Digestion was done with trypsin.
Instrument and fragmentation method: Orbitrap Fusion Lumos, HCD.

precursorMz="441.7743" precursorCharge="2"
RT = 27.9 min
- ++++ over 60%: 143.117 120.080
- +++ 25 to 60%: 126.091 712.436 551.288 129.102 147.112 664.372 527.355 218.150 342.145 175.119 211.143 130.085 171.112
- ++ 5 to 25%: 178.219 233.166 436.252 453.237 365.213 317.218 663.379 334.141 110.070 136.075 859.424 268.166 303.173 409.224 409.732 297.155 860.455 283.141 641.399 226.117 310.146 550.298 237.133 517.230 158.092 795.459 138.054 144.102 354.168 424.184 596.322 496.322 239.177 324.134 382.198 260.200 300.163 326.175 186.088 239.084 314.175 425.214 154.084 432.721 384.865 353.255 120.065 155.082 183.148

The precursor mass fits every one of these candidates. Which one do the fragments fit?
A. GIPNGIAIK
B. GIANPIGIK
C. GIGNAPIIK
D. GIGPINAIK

B fits best.

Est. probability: 99%
Fragment matches:
143.12	a2
712.44	y7
129.10	y1-H2O
147.11	y1
527.36	y5
130.09	y1-NH3
171.11	b2
317.22	y3
268.17	PIG internal
283.14	ANP internal
641.40	y6
260.20	y2